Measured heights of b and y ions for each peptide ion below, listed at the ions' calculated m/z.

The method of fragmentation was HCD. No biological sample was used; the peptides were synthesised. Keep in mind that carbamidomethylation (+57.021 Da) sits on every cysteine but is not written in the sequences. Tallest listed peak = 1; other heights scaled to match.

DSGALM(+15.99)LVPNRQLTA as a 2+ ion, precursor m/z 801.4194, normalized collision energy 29
191.103|0.05 y2
260.088|0.04 b3
331.125|0.15 b4
444.209|0.08 b5
588.346|0.02 y5
591.244|0.13 b6
649.830|0.02 b12++
702.389|0.02 y6
704.328|0.15 b7
706.372|0.02 b13++
756.896|0.01 b14++
799.442|1.00 y7
803.397|0.12 b8
898.510|0.15 y8
1011.595|0.11 y9
1158.630|0.08 y10
1170.594|0.01 b11
1271.714|0.02 y11

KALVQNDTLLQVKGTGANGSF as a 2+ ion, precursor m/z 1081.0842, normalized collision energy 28
200.139|0.11 b2
313.223|0.25 b3
412.292|0.54 b4
424.183|0.16 y4
540.350|0.21 b5
552.241|0.15 y6
653.289|0.12 y7
710.310|0.42 y8
769.420|0.38 b7
838.405|1.00 y9
869.497|0.09 b17++
870.468|0.11 b8
926.518|0.28 b18++
937.474|0.39 y10
955.029|0.10 b19++
983.552|0.37 b9
998.545|0.31 b20++
1065.532|0.33 y11
1096.636|0.56 b10
1178.616|0.33 y12
1224.695|0.44 b11
1291.700|0.12 y13
1323.763|0.41 b12
1392.748|0.14 y14
1451.858|0.16 b13

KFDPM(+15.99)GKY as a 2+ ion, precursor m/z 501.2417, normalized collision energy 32
182.081|0.16 y1
276.171|0.10 b2
310.176|0.16 y2
367.198|0.15 y3
391.198|0.46 b3
514.233|0.10 y4
611.286|1.00 y5
635.286|0.08 b5
692.307|0.11 b6
726.313|0.16 y6
820.402|0.08 b7
873.381|0.18 y7

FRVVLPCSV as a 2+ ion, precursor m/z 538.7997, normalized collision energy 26
118.086|0.05 y1
205.118|0.30 y2
304.177|0.01 b2
308.202|0.02 b5++
356.729|0.12 b6++
365.149|0.04 y3
403.245|0.01 b3
436.744|0.06 b7++
462.202|0.47 y4
480.260|0.05 b8++
502.314|0.11 b4
575.286|0.05 y5
615.398|1.00 b5
712.450|0.02 b6
872.481|0.34 b7
959.513|0.09 b8

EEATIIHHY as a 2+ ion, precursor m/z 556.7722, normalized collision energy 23
182.081|0.30 y1
259.092|0.46 b2
319.140|0.31 y2
330.130|0.16 b3
341.687|0.03 y5++
392.211|0.19 y6++
427.730|0.46 y7++
431.177|0.12 b4
456.199|0.51 y3
466.235|0.14 b8++
492.251|0.13 y8++
544.261|0.09 b5
569.283|1.00 y4
657.345|0.03 b6
682.367|0.57 y5
783.415|0.53 y6
794.404|0.06 b7
854.452|0.82 y7
983.495|0.02 y8

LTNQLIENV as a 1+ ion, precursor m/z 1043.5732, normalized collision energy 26
215.139|0.01 b2
232.129|0.05 y2
329.182|0.04 b3
361.172|0.04 y3
457.241|0.55 b4
474.256|0.03 y4
570.325|1.00 b5
587.340|0.06 y5
683.409|0.53 b6
715.398|0.05 y6
812.451|0.26 b7
829.441|0.02 y7
926.494|0.14 b8

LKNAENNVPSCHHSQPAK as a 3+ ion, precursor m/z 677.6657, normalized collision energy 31
147.113|0.13 y1
242.186|0.31 b2
315.203|0.38 y3
356.229|0.13 b3
392.701|0.04 b7++
427.266|0.04 b4
530.293|0.10 y5
574.767|0.61 y10++
614.293|0.03 b11++
624.301|0.09 y11++
667.352|0.18 y6
670.352|0.03 b6
681.323|0.05 y12++
738.344|0.18 y13++
784.395|0.13 b7
802.865|0.17 y14++
804.411|0.08 y7
838.384|0.20 y15++
858.897|0.18 b15++
883.463|0.12 b8
895.405|1.00 y16++
942.942|0.08 b17++
1051.474|0.04 y9
1148.527|0.80 y10

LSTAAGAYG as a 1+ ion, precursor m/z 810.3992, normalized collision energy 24
239.103|0.03 y2
367.161|0.04 y4
373.208|0.05 b4
438.198|0.20 y5
444.245|0.29 b5
501.267|0.13 b6
509.235|0.06 y6
572.304|1.00 b7
610.283|0.10 y7
735.367|0.80 b8

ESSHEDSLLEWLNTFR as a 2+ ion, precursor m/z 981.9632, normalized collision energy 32
175.119|0.35 y1
217.082|0.02 b2
322.187|0.20 y2
423.235|0.23 y3
441.173|0.62 b4
537.278|0.60 y4
564.246|0.06 b10++
570.215|0.51 b5
650.362|0.55 y5
685.242|0.41 b6
772.274|0.29 b7
830.410|0.60 y13++
836.441|0.94 y6
873.926|0.19 y14++
885.358|0.28 b8
917.442|0.09 y15++
965.484|1.00 y7
998.443|0.22 b9
1078.568|0.84 y8
1127.485|0.22 b10
1191.652|0.31 y9
1278.684|0.55 y10
1313.564|0.06 b11
1393.711|0.73 y11
1426.649|0.05 b12
1522.754|0.62 y12
1540.691|0.01 b13
1641.739|0.01 b14
1659.812|0.02 y13

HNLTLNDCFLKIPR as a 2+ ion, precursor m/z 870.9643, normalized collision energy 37
175.119|0.25 y1
252.109|1.00 b2
272.172|0.42 y2
365.193|0.16 b3
385.256|0.14 y3
466.241|0.10 b4
513.351|0.14 y4
626.435|0.07 y5
933.534|0.39 y7
1048.561|0.09 y8
1162.604|0.25 y9
1275.688|0.23 y10
1376.735|0.27 y11
1489.820|0.23 y12
1603.862|0.24 y13